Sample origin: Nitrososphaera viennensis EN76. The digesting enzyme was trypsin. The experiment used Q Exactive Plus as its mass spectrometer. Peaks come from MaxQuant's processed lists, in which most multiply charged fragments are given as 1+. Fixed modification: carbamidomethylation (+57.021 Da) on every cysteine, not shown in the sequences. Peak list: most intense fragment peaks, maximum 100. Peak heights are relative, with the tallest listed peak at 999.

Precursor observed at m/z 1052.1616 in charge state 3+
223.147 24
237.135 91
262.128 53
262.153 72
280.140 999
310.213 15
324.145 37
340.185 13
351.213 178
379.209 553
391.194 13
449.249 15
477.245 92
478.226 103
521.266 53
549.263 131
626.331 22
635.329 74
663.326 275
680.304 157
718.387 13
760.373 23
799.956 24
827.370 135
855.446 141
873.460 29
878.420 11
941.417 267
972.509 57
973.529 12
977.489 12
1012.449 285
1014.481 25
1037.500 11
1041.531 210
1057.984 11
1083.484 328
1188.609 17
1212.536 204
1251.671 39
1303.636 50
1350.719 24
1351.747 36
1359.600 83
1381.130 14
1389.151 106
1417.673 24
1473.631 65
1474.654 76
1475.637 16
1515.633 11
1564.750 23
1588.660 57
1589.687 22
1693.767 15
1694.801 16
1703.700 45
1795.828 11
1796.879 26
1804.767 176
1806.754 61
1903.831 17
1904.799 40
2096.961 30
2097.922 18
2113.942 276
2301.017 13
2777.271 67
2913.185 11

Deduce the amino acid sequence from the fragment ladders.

The precursor has m/z 1052.1616 and charge 3+, which gives a neutral mass of 3153.463 Da.

y ladder from the C-terminus, baseline water + proton = 19.018:
y2 262.153: +243.135 = possibly D + K, or R + S
y3 391.194: +129.041 = E
y4 478.226: +87.032 = S
y5 549.263: +71.037 = A
y6 680.304: +131.041 = M
y7 827.370: +147.066 = F
y8 941.417: +114.047 = N
y9 1012.449: +71.032 = A
y10 1083.484: +71.035 = A
y11 1212.536: +129.052 = E
y12 1359.600: +147.064 = F
y13 1473.631: +114.031 = N
y14 1588.660: +115.029 = D
y15 1703.700: +115.040 = D
y16 1804.767: +101.067 = T
y17 1903.831: +99.064 = V
The gap from the last y ion to the whole peptide (MH+) is 1250.64, which corresponds to unidentified residues

We read the b series from the N-terminus, starting from a proton (1.007):
b(n) 280.140: +279.133 = unidentified residues
b(n) 379.209: +99.069 = V
b(n) 718.387: +339.178 = unidentified residues
b(n) 855.446: +137.059 = H
b(n) 1041.531: +186.085 = W
b(n) 1251.671: +210.140 = possibly L/I + P

These steps get as far as {279.133}V{339.178}HW{210.140}VTDDNFEAANFMASE{243.135}, leaving the gaps open.

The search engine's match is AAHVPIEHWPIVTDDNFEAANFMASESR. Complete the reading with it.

AAH weighs 279.133, for the gap of 279.133.
PIE weighs 339.179, for the gap of 339.178.
PI weighs 210.137, for the gap of 210.140.
SR weighs 243.133, for the gap of 243.135.
Peptide mass: 3153.461 Da (calculated).

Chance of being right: 0.99
Fragment annotation: {"y2": 262.15, "y3": 391.19, "y4": 478.23, "y5": 549.26, "y6": 680.30, "y7": 827.37, "y8": 941.42, "y9": 1012.45, "y10": 1083.48, "y11": 1212.54, "y12": 1359.60, "y13": 1473.63, "y14": 1588.66, "y15": 1703.70, "y16": 1804.77, "y17": 1903.83, "y19": 2113.94, "b3": 280.14, "b4": 379.21, "b7": 718.39, "b8": 855.45, "b9": 1041.53, "b9 2+": 521.27, "b11": 1251.67, "b11 2+": 626.33, "b12": 1350.72, "b3-H2O": 262.13, "a4": 351.21, "int HV": 237.14, "int VPI": 310.21, "int HW": 324.15, "int PIE": 340.19, "int PIEH": 477.25, "int PIEHW": 663.33, "int PIEHWP": 760.37}